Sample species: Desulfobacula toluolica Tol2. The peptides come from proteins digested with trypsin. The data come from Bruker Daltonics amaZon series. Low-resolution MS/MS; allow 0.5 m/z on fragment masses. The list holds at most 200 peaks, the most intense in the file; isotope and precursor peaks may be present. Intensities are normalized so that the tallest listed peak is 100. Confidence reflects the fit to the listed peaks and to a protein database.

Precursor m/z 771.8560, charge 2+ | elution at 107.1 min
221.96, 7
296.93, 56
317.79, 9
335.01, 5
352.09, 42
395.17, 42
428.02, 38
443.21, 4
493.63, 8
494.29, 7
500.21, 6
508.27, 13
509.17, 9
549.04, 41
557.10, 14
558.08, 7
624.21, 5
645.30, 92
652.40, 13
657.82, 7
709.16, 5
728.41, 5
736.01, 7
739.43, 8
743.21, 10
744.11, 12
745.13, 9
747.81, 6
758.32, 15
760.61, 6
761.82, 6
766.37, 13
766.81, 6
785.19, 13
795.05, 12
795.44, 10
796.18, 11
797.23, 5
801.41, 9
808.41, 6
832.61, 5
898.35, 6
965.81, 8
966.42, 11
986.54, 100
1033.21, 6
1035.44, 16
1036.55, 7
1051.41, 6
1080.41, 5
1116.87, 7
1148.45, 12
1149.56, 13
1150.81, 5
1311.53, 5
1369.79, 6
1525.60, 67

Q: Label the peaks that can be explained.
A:
m/z 221.96: b2-H2O+
m/z 296.93: b3+
m/z 395.17: y3+
m/z 428.02: b4+
m/z 493.63: y8++
m/z 508.27: y4+
m/z 557.10: b5+
m/z 558.08: b5+ 13C
m/z 645.30: y5+
m/z 652.40: y11++
m/z 758.32: y6+
m/z 785.19: b7+
m/z 898.35: b8+
m/z 986.54: y8+
m/z 1035.44: b9+
m/z 1036.55: b9+ 13C
m/z 1148.45: b10+
m/z 1311.53: b11+

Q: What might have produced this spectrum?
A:
- (pyro)-QQGMEPMIHIYGR (prob. 99%)

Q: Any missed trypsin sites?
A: Missed cleavages: none.

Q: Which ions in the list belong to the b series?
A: b3, b4, b5, b7, b8, b9, b10 and b11.

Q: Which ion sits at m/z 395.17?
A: m/z 395.17 = y3+; the last 3 residues (YGR), charge 1+.

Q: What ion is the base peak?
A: It is y8+ at m/z 986.54: the last 8 residues (PMIHIYGR), charge 1+.